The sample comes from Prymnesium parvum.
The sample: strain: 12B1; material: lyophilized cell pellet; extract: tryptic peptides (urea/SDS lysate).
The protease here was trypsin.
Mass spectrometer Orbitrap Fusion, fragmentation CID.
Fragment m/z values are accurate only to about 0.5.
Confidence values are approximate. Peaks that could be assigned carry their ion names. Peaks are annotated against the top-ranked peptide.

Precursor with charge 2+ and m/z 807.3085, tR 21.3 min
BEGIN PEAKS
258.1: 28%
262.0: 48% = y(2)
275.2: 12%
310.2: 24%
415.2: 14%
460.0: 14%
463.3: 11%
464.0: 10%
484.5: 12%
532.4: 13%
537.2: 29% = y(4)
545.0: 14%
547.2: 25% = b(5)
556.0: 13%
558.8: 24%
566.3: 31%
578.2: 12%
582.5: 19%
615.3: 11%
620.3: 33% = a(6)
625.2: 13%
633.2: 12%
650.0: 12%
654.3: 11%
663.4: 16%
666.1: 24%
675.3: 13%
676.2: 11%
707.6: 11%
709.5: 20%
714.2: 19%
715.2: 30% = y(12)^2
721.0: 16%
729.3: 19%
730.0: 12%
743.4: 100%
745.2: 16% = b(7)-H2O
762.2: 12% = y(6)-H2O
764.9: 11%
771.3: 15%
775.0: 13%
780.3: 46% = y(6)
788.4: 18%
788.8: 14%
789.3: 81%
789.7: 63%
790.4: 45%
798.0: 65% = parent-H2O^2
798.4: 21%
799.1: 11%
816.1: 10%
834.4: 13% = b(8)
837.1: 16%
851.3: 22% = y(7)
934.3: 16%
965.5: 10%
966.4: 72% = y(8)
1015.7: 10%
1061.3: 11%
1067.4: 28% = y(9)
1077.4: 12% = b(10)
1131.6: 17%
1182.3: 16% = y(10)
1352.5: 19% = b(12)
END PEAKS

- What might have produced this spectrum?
  IASC(cam)DTDANEC(cam)DSR
Confidence: almost certain
Other contenders: none

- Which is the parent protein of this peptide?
  ubiquitinyl hydrolase 1 (AB1Y20_019635, A0AB34JUM4), residues 5749 to 5762.

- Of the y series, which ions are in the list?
  y2, y4, y6, y7, y8, y9, y10 and y12.

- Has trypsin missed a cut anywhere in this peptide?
  The peptide contains none.

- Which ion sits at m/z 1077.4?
  It is b(10) at m/z 1077.4: the first 10 residues (IASCDTDANE), charge 1+.